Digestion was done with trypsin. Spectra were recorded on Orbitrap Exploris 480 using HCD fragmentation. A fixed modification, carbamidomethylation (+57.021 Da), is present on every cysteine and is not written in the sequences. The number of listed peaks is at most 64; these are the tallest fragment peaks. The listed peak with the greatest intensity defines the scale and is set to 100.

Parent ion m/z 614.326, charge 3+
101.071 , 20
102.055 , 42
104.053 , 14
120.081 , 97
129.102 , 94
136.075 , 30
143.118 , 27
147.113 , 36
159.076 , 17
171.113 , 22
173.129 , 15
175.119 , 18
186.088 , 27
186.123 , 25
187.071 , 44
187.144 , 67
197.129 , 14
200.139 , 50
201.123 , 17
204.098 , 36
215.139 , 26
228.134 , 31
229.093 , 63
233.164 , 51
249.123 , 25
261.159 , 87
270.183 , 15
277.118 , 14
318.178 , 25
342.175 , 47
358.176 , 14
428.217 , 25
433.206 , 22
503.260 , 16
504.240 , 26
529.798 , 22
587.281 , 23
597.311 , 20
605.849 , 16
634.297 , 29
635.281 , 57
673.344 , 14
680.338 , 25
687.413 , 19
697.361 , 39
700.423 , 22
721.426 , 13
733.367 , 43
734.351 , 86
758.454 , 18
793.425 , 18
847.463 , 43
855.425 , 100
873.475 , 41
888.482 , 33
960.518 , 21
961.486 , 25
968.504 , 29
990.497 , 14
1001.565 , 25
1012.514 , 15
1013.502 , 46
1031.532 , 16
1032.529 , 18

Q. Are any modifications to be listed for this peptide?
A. No modification to report.

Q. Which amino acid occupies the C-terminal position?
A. K (lysine).

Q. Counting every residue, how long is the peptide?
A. 18 residues.

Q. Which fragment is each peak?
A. y1 +K at 147.113, y2 +N at 261.159, y3 +G at 318.178, y5 +AN at 503.260, y6 +M at 634.297, y7 +V at 733.367, y10 +ANI at 1031.532, b2 +NN at 229.093, b3 +L at 342.175, b7 at 697.361, y1-H2O at 129.102, b7-NH3 at 680.338, b8-NH3 at 793.425, immonium M at 104.053, y10 13C at 1032.529

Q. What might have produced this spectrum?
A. NNLLGNALANIVMANGNK - 0.99

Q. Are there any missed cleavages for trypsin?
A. The peptide contains none.

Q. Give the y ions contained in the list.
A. y1, y2, y3, y5, y6, y7 and y10.

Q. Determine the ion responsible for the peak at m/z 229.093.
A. The ion observed at m/z 229.093 is b2. It represents the first 2 residues (NN), charge 1+.